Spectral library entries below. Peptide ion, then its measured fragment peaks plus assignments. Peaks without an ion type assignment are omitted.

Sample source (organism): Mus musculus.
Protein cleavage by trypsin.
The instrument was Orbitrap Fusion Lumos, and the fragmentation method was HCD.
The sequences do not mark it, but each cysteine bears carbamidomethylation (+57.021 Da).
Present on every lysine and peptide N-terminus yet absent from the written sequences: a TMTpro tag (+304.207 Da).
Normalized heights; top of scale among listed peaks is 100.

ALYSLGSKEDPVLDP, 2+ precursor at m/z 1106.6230
    305.214=18 <cleaved tag>
    348.257=37 <a1+>
    376.252=51 <b1+>
    425.239=14 <y4-H2O+>
    489.336=26 <b2+>
    652.402=23 <b3+>
    714.939=18 <b8++>
    721.414=10 <b4-H2O+>
    739.431=28 <b4+>
    834.499=13 <b5-H2O+>
    836.975=100 <b10++>
    852.512=10 <b5+>
    885.495=11 <b11++>
    935.035=36 <b12++>
    1049.094=34 <b14++>
Chance of being right: 99%

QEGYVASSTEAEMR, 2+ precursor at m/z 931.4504
    175.119=16 <y1+>
    289.133=4 <y2-NH3+>
    305.214=3 <cleaved tag>
    306.159=19 <y2+>
    405.278=4 <a1+>
    433.272=12 <b1+>
    506.240=9 <y4+>
    562.317=5 <b2+>
    601.334=4 <b3-H2O+>
    619.345=100 <b3+>
    754.408=5 <a4+>
    782.403=13 <b4+>
    881.470=9 <b5+>
    910.393=6 <y8+>
    922.451=4 <p-H2O++>
    922.938=2 <p-NH3++>
    952.505=10 <b6+>
    981.430=8 <y9+>
    1080.499=6 <y10+>
    1243.569=5 <y11+>
    1300.587=17 <y12+>
    1356.667=3 <b10+>
    1429.626=11 <y13+>
Chance of being right: 99%